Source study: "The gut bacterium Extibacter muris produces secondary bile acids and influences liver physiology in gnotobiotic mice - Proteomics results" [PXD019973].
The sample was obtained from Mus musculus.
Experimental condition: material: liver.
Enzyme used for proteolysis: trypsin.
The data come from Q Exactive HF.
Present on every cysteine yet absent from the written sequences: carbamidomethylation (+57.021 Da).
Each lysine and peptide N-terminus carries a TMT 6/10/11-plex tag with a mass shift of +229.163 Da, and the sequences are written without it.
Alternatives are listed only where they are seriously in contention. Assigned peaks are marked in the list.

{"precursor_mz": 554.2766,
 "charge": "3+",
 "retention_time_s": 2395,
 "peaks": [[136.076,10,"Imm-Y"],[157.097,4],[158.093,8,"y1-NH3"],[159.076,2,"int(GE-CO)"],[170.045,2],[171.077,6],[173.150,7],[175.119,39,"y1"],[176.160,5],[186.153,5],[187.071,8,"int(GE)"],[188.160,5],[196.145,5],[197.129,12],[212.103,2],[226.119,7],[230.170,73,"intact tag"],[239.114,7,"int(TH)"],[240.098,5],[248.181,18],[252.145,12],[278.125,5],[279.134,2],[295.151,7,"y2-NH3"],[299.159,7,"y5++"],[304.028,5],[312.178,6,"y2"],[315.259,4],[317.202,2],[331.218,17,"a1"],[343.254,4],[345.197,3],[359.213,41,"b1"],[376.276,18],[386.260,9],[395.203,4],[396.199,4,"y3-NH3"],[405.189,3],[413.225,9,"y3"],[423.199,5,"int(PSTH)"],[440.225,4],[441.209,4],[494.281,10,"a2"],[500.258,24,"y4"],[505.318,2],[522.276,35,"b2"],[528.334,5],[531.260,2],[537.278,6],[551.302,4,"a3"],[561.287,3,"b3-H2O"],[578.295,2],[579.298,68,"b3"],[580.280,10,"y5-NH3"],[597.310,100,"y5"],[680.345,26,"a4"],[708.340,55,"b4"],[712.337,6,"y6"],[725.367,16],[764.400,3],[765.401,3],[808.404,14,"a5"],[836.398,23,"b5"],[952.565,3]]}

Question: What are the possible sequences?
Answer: EYGEQIDPSTHR (99%)

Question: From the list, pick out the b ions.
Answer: b1, b2, b3, b4 and b5.

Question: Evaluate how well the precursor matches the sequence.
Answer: The calculated value is m/z 554.2758, and the resulting error is +1.5 ppm.

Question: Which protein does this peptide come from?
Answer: Protein canopy homolog 2 (Cnpy2, Q9QXT0), residues 91 to 102.